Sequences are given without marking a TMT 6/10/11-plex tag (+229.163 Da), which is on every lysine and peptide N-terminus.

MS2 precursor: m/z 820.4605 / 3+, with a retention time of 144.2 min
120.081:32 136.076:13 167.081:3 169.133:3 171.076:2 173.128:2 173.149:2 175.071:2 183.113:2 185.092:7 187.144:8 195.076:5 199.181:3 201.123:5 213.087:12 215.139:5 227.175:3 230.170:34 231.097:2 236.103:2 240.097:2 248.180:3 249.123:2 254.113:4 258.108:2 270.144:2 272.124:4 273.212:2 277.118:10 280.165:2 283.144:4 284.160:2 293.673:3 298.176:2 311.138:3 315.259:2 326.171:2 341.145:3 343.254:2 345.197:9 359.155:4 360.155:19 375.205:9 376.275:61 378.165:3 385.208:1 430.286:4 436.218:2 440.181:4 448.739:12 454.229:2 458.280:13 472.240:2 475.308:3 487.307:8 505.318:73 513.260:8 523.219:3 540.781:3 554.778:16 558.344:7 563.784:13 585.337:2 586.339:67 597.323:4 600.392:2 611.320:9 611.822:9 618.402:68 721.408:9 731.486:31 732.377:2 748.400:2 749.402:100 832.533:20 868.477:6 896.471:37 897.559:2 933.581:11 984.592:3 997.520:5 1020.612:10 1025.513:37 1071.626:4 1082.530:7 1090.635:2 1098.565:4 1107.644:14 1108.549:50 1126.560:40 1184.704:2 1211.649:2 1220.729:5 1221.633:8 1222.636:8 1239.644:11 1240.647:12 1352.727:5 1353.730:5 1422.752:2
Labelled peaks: 120.081: immonium F, 136.076: immonium Y, 173.128: internal LS-CO, 175.071: internal SS, 183.113: internal LS-H2O, 187.144: internal TI-CO, 199.181: internal IL-CO, 201.123: internal LS, 213.087: internal ET-H2O, 215.139: internal TI, 227.175: internal IL, 230.170: intact tag, 231.097: internal ET, 249.123: internal FE-CO, 277.118: internal FE, 283.144: internal YF-CO, 311.138: internal YF, 345.197: b(1), 360.155: internal FET-H2O, 376.275: y(1), 378.165: internal FET, 430.286: a(2), 440.181: internal YFE, 458.280: b(2), 487.307: y(2)-H2O, 505.318: y(2), 558.344: a(3), 586.339: b(3), 600.392: y(3)-H2O, 618.402: y(3), 721.408: a(4), 731.486: y(4), 732.377: b(4)-NH3, 749.402: b(4), 832.533: y(5), 868.477: a(5), 896.471: b(5), 933.581: y(6), 997.520: a(6), 1020.612: y(7), 1025.513: b(6), 1098.565: a(7), 1107.644: y(8), 1108.549: b(7)-H2O, 1126.560: b(7), 1211.649: a(8), 1220.729: y(9), 1221.633: b(8)-H2O, 1222.636: b(8)-H2O iso1, 1239.644: b(8), 1240.647: b(8) iso1, 1352.727: b(9), 1353.730: b(9) iso1
Candidate: DLQYFETILSSTTLLEK
Estimated probability: 0.99
Mods: only the fixed ones
Mass error: -0.6 ppm
Intensity explained: 83%
Backbone bonds with an ion: 16 of 16
Organism: Drosophila melanogaster

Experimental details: Organism: Drosophila melanogaster. Enzymatic digestion was performed using trypsin. Peptides were fragmented with HCD and the spectra were recorded on Orbitrap Fusion.